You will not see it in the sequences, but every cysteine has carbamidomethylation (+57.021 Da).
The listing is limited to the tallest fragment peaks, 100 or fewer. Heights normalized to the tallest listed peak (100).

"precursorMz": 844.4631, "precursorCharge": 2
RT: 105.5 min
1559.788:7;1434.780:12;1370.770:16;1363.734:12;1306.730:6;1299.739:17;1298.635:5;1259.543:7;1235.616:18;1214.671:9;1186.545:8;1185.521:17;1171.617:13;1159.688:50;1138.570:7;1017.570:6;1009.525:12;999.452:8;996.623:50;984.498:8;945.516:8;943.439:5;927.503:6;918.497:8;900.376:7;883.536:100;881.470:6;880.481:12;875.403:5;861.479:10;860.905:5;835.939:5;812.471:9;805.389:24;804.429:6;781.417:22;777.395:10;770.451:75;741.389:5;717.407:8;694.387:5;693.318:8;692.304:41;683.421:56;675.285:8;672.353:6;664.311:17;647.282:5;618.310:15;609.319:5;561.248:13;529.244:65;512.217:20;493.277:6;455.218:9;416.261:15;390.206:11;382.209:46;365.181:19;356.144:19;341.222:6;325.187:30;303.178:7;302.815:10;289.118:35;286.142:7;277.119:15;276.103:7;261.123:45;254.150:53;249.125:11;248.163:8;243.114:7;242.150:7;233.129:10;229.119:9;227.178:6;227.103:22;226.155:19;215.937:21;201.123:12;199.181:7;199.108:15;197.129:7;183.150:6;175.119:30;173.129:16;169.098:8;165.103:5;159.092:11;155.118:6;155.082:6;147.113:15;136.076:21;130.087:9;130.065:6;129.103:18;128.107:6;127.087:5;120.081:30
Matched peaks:
Imm-Y 136.076
internal PA 169.098
internal LS-CO 173.129
y1 175.119
internal IL-CO 199.181
internal LS 201.123
a2 226.155
internal IL 227.178
internal LQ 242.150
b2 254.150
internal AGM(ox) 276.103
y2 303.178
b3 325.187
b4-NH3 365.181
b4 382.209
y3 416.261
b5-NH3 512.217
b5 529.244
a6 664.311
b6-NH3 675.285
y6 683.421
b6 692.304
b7-CH4SO 741.389
y7 770.451
a7 777.395
b7 805.389
y8 883.536
y9 996.623
y10 1159.688
y12-CH4SO 1299.739
y11 1306.730
y12 1363.734
y13 1434.780
Sequence: (+26)-INAGM(ox)YILSPAVLQR
Reliability: probable, 85%
Other contenders: none in contention
Mass error: -0.6 ppm | Protein's organism: Mus musculus | Precursor neutral mass: 1686.912 Da

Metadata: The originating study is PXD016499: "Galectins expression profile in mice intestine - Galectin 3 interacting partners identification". The sample analysed here came from Mus musculus. Digest: trypsin. The fragments were produced by HCD.